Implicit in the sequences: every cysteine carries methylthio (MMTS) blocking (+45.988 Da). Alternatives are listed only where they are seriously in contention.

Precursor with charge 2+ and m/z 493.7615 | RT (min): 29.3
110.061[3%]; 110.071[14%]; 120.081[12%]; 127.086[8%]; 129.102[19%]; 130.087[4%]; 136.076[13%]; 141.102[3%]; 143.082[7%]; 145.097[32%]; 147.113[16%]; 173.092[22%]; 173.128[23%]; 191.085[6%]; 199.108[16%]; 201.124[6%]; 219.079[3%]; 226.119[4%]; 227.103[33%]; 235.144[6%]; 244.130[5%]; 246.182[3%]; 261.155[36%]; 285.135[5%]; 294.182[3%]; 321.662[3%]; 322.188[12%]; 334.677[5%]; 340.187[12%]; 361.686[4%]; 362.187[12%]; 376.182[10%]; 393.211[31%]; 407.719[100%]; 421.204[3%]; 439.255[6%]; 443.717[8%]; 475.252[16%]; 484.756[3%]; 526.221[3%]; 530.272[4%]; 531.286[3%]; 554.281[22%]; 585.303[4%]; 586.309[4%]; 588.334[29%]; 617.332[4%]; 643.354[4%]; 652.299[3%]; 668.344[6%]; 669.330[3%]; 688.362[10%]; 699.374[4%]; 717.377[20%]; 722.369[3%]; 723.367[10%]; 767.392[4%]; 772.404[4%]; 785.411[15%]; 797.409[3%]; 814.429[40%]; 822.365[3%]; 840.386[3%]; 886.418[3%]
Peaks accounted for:
147.11 y1
261.16 y2
376.18 y3
475.25 y4
588.33 y5
717.38 y6
814.43 y7
407.72 y7^2+
173.09 b2
129.10 y1-H2O
130.09 y1-NH3
244.13 y2-NH3
797.41 y7-NH3
145.10 a2
484.76 precursor-H2O^2+
199.11 TP internal
227.10 PE internal
340.19 PEI internal
439.26 PEIV internal
554.28 PEIVD internal
ID: ATPEIVDNK
Estimated probability: 99%
Alternatives: none in contention
Modifications: none
Formula: C42H71N11O16
Error: +0.4 ppm
Matched intensity: 60%
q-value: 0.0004
Protein: Filamin B (Flnb, A0A0G2JXT8)
Residues whose order the peaks leave open: A1-T2

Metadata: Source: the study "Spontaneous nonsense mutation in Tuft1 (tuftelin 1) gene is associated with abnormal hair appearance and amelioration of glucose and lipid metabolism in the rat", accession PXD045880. The sample was prepared from Rattus norvegicus. Digested with trypsin. Acquisition details: instrument Orbitrap Exploris 480, fragmentation HCD.